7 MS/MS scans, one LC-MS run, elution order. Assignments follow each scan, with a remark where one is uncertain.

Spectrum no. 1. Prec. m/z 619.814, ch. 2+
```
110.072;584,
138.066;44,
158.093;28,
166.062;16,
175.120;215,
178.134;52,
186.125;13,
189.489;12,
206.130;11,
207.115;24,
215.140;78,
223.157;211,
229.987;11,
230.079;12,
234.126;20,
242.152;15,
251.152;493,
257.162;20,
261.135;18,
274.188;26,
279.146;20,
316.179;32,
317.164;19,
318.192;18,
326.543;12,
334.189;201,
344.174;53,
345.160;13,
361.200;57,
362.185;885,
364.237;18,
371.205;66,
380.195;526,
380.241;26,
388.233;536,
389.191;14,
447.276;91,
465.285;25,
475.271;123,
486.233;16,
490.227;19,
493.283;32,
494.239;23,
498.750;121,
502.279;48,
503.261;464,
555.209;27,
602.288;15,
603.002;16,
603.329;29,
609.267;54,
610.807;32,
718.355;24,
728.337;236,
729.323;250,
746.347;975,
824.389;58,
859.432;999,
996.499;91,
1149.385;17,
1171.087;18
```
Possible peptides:
1. ELHLQDN(deam)NVR (0.99)
Peaks accounted for: 110.072 -> H immonium, 158.093 -> y1-17, 175.120 -> y1, 215.140 -> a2, 223.157 -> int(LH-28), 230.079 -> int(N(deam)N), 242.152 -> int(LQ), 251.152 -> int(LH), 257.162 -> y2-17, 274.188 -> y2, 362.185 -> b3-18, 364.237 -> int(LHL), 371.205 -> y3-17, 380.195 -> b3, 388.233 -> y3, 465.285 -> a4, 475.271 -> b4-18, 486.233 -> y4-17, 493.283 -> b4, 494.239 -> int(HLQD), 498.750 -> y8^2, 503.261 -> y4, 603.329 -> b5-18, 610.807 -> prec-18^2, 718.355 -> b6-18, 728.337 -> y6-18, 729.323 -> y6-17, 746.347 -> y6, 859.432 -> y7, 996.499 -> y8

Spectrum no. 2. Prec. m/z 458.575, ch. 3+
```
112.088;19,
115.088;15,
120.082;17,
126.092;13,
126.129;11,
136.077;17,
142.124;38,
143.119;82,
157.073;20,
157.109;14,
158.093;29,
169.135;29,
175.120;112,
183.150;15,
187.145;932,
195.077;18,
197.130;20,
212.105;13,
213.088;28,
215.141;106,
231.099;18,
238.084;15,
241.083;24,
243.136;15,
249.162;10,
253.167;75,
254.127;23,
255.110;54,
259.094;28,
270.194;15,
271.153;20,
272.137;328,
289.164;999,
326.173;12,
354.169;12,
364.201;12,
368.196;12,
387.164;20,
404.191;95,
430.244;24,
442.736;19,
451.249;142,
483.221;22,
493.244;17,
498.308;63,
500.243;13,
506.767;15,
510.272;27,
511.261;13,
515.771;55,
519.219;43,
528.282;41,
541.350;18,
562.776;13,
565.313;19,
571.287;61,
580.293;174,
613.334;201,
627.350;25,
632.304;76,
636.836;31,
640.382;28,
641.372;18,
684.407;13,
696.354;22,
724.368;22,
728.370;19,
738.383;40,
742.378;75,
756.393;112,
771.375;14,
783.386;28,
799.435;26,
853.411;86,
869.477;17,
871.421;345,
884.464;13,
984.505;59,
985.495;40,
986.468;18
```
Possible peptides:
1. TLEELRLDDNR (0.80)
2. TIEELRLDDNR (0.15)
Peaks accounted for (first sequence): 112.088 -> R-17 immonium, 157.109 -> y1-18, 158.093 -> y1-17, 175.120 -> y1, 187.145 -> a2, 197.130 -> b2-18, 215.141 -> b2, 231.099 -> int(EE-28), 241.083 -> int(EE-18), 243.136 -> int(LE), 259.094 -> int(EE), 270.194 -> int(LR), 271.153 -> y2-18, 272.137 -> y2-17, 289.164 -> y2, 326.173 -> b3-18, 387.164 -> y3-17, 404.191 -> y3, 442.736 -> y7-17^2, 451.249 -> y7^2, 498.308 -> int(LRLD), 506.767 -> y8-18^2, 515.771 -> y8^2, 519.219 -> y4, 528.282 -> int(EELR), 571.287 -> y9-18^2, 580.293 -> y9^2, 632.304 -> y5, 636.836 -> y10^2, 771.375 -> y6-17, 884.464 -> y7-17

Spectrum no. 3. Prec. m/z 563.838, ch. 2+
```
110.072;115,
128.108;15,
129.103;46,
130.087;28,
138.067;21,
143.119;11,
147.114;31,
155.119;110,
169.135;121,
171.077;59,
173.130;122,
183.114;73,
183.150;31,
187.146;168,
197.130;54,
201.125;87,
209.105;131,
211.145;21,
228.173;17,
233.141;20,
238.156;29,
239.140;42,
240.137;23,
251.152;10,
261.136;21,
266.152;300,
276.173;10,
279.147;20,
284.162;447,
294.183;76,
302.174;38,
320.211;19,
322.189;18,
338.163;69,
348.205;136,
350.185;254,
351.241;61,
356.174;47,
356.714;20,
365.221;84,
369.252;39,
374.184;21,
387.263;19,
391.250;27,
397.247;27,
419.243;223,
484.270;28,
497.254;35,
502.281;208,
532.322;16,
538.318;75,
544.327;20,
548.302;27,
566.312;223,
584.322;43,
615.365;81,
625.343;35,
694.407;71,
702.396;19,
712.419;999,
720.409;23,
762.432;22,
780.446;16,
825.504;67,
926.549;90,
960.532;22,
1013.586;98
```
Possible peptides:
1. ISTIPLHAFK (0.99)
Peaks accounted for: 110.072 -> H immonium, 129.103 -> y1-18, 130.087 -> y1-17, 147.114 -> y1, 173.130 -> a2, 183.114 -> b2-18, 183.150 -> int(IP-28), 201.125 -> b2, 209.105 -> int(HA), 211.145 -> int(IP), 251.152 -> int(LH), 276.173 -> y2-18, 284.162 -> b3-18, 294.183 -> y2, 302.174 -> b3, 322.189 -> int(LHA), 348.205 -> int(PLH), 356.174 -> int(HAF), 356.714 -> y6^2, 365.221 -> y3, 397.247 -> b4-18, 419.243 -> int(PLHA), 484.270 -> y4-18, 502.281 -> y4, 566.312 -> int(PLHAF), 615.365 -> y5, 712.419 -> y6, 825.504 -> y7, 926.549 -> y8, 1013.586 -> y9

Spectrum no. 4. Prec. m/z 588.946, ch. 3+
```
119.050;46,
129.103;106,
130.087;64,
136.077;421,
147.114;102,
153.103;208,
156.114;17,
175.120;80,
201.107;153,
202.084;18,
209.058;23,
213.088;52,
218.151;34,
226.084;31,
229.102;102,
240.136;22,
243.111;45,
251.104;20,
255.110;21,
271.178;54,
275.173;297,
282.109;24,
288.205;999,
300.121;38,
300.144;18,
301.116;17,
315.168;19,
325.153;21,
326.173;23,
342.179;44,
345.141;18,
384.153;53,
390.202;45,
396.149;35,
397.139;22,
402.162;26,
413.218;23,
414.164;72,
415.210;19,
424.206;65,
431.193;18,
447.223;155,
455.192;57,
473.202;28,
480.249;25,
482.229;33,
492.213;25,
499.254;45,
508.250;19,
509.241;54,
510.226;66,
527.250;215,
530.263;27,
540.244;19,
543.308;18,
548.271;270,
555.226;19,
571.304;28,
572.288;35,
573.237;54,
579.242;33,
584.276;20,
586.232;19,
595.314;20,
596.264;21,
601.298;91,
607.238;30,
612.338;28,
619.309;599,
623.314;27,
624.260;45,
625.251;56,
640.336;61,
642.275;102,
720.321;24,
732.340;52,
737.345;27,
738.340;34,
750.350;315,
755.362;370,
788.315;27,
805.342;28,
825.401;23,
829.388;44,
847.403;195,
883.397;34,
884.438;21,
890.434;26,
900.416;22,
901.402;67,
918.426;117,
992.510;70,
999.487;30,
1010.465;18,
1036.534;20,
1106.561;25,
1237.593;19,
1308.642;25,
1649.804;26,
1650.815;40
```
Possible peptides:
1. LPDSNIDYPMATGDGAK (0.99)
Peaks accounted for: 129.103 -> y1-18, 130.087 -> y1-17, 136.077 -> Y immonium, 147.114 -> y1, 201.107 -> int(PM-28), 202.084 -> int(SN), 213.088 -> int(PD), 218.151 -> y2, 229.102 -> int(PM), 275.173 -> y3, 282.109 -> int(PDS-18), 300.121 -> int(PDS), 301.116 -> int(GDGA), 315.168 -> int(SNI), 326.173 -> b3, 345.141 -> int(ATGD), 390.202 -> y4, 414.164 -> int(PDSN), 424.206 -> y9^2, 447.223 -> y5, 499.254 -> a5, 509.241 -> b5-18, 510.226 -> b5-17, 527.250 -> b5, 530.263 -> y6-18, 548.271 -> y6, 573.237 -> int(PMATGD), 601.298 -> y7-18, 612.338 -> a6, 619.309 -> y7, 623.314 -> b6-17, 640.336 -> b6, 642.275 -> int(PDSNID), 732.340 -> y8-18, 737.345 -> b7-18, 738.340 -> b7-17, 750.350 -> y8, 755.362 -> b7, 829.388 -> y9-18, 847.403 -> y9, 890.434 -> a8, 900.416 -> b8-18, 901.402 -> b8-17, 918.426 -> b8, 1010.465 -> y10

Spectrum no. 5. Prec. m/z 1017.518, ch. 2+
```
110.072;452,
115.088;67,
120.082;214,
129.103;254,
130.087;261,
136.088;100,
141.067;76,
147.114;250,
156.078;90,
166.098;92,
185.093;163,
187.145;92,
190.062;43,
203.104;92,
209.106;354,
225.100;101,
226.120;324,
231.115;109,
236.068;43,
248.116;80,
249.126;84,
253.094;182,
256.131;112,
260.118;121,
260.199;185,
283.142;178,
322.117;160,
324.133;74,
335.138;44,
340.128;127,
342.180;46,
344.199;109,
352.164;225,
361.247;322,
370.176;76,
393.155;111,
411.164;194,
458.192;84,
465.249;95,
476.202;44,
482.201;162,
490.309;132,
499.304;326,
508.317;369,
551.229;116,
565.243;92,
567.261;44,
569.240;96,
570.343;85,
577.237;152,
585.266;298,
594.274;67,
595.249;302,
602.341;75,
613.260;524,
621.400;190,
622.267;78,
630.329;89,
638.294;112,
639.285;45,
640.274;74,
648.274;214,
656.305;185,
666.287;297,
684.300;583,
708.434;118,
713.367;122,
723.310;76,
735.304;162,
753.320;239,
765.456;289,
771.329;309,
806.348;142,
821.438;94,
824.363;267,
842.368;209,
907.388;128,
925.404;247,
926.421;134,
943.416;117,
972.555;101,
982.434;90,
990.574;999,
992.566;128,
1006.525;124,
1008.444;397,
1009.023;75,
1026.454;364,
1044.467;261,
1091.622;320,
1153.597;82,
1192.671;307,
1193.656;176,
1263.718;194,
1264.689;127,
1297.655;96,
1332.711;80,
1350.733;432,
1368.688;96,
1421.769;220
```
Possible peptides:
1. TTASN(deam)HASATTPQGSLFTLK (0.99)
Peaks accounted for: 110.072 -> H immonium, 120.082 -> F immonium, 129.103 -> y1-18, 130.087 -> y1-17, 147.114 -> y1, 185.093 -> b2-18, 203.104 -> b2, 209.106 -> int(HA), 225.100 -> int(N(deam)H-28), 226.120 -> int(PQ), 231.115 -> int(FT-18), 249.126 -> int(FT), 253.094 -> int(N(deam)H), 256.131 -> b3-18, 260.199 -> y2, 283.142 -> int(PQG), 322.117 -> int(SN(deam)H-18), 324.133 -> int(N(deam)HA), 340.128 -> int(SN(deam)H), 361.247 -> y3, 370.176 -> int(PQGS), 411.164 -> int(ASN(deam)H), 458.192 -> b5-18, 476.202 -> b5, 490.309 -> y4-18, 508.317 -> y4, 585.266 -> a6, 595.249 -> b6-18, 613.260 -> b6, 621.400 -> y5, 630.329 -> int(PQGSLF), 656.305 -> a7, 666.287 -> b7-18, 684.300 -> b7, 708.434 -> y6, 753.320 -> b8-18, 765.456 -> y7, 771.329 -> b8, 824.363 -> b9-18, 842.368 -> b9, 925.404 -> b10-18, 943.416 -> b10, 972.555 -> y9-18, 990.574 -> y9, 1026.454 -> b11-18, 1044.467 -> b11, 1091.622 -> y10, 1192.671 -> y11, 1350.733 -> y13, 1421.769 -> y14

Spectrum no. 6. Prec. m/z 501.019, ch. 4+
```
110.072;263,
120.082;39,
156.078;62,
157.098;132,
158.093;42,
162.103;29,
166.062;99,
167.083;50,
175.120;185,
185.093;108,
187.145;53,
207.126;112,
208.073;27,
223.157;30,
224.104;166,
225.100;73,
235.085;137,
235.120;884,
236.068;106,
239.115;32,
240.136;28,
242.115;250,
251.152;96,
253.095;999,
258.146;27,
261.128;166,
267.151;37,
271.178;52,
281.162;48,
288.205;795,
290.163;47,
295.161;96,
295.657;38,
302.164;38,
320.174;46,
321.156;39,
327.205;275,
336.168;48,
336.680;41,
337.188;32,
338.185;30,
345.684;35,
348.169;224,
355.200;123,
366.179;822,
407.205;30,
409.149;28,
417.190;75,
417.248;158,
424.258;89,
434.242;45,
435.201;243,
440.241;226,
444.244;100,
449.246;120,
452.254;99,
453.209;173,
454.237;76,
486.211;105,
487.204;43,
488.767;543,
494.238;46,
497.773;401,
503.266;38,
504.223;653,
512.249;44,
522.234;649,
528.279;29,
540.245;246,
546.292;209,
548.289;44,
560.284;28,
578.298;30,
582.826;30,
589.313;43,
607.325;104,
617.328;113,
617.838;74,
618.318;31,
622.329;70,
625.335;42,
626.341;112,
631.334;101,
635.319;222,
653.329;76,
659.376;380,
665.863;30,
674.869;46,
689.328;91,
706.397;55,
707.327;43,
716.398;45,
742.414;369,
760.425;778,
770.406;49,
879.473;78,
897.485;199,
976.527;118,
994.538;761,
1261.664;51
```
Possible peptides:
1. N(deam)HLSSIPSGLPHTLEELR (0.99)
Peaks accounted for: 110.072 -> H immonium, 157.098 -> int(PS-28), 158.093 -> y1-17, 167.083 -> int(PS-18), 175.120 -> y1, 185.093 -> int(PS), 207.126 -> int(PH-28), 223.157 -> int(HL-28), 224.104 -> int(PSG-18), 225.100 -> a2, 235.085 -> b2-18, 235.120 -> int(PH), 236.068 -> b2-17, 239.115 -> int(HT), 240.136 -> int(SGL-18), 242.115 -> int(PSG), 251.152 -> int(HL), 253.095 -> b2, 258.146 -> int(SGL), 271.178 -> y2-17, 288.205 -> y2, 336.168 -> int(PHT), 338.185 -> a3, 348.169 -> b3-18, 355.200 -> int(IPSG), 366.179 -> b3, 417.248 -> y3, 435.201 -> b4-18, 440.241 -> y7-18^2, 449.246 -> y7^2, 452.254 -> int(PSGLP), 453.209 -> b4, 488.767 -> y8-18^2, 497.773 -> y8^2, 512.249 -> a5, 522.234 -> b5-18, 528.279 -> y4-18, 540.245 -> b5, 546.292 -> y4, 578.298 -> int(PHTLE), 582.826 -> y10^2, 589.313 -> int(PSGLPH), 625.335 -> a6, 626.341 -> y11^2, 635.319 -> b6-18, 653.329 -> b6, 659.376 -> y5, 665.863 -> y12-18^2, 674.869 -> y12^2, 742.414 -> y6-18, 760.425 -> y6, 879.473 -> y7-18, 897.485 -> y7, 976.527 -> y8-18, 994.538 -> y8

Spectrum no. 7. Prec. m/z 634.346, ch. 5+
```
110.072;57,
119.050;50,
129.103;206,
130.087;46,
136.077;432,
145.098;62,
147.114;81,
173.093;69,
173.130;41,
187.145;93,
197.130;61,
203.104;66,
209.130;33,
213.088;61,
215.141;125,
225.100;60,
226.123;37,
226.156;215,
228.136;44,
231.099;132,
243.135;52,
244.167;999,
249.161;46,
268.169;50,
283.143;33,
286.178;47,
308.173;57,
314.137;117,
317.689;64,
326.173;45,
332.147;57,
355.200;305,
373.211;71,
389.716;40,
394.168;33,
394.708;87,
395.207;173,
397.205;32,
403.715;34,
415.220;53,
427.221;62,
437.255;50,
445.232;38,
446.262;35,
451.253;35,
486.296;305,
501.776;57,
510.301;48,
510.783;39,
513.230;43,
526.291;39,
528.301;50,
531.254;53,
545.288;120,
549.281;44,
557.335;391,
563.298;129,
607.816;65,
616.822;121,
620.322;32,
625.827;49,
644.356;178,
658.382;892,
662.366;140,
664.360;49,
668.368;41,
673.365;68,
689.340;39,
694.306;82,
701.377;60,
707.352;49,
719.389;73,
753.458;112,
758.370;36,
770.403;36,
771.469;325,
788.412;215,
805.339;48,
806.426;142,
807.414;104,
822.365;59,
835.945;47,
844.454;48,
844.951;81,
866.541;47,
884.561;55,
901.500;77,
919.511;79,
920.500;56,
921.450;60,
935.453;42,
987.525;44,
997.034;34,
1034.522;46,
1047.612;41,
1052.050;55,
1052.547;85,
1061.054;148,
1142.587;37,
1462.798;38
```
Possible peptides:
1. LGHSPAVGSITETLVQGDKTEYLLTALEPK (0.99)
Peaks accounted for: 110.072 -> H immonium, 129.103 -> y1-18, 130.087 -> y1-17, 136.077 -> Y immonium, 145.098 -> int(TA-28), 147.114 -> y1, 173.093 -> int(TA), 187.145 -> int(IT-28), 197.130 -> int(IT-18), 203.104 -> int(TE-28), 213.088 -> int(TE-18), 215.141 -> int(IT), 225.100 -> int(HS), 226.156 -> y2-18, 228.136 -> int(VQ), 231.099 -> int(TE), 243.135 -> int(LE), 244.167 -> y2, 268.169 -> int(PAV), 286.178 -> int(LTA), 308.173 -> b3, 314.137 -> int(TET-18), 332.147 -> int(TET), 355.200 -> y3-18, 373.211 -> y3, 394.708 -> b9-18^2, 395.207 -> b4, 403.715 -> b9^2, 415.220 -> int(TALE), 445.232 -> int(ITET), 451.253 -> b10-18^2, 486.296 -> y4, 501.776 -> b11-18^2, 510.783 -> b11^2, 545.288 -> b6-18, 557.335 -> y5, 563.298 -> b6, 616.822 -> b13-18^2, 625.827 -> b13^2, 644.356 -> b7-18, 658.382 -> y6, 662.366 -> b7, 673.365 -> b14-18^2, 701.377 -> b8-18, 719.389 -> b8, 753.458 -> y7-18, 771.469 -> y7, 788.412 -> b9-18, 806.426 -> b9, 844.454 -> y15-18^2, 844.951 -> y15-17^2, 866.541 -> y8-18, 901.500 -> b10-18, 919.511 -> b10, 987.525 -> b20-18^2, 1047.612 -> y9, 1052.050 -> b21-18^2, 1052.547 -> b21-17^2, 1061.054 -> b21^2, 1142.587 -> b22^2, 1462.798 -> b15

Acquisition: Taxon: Homo sapiens. The peptides result from digestion with trypsin. Frag. method: HCD.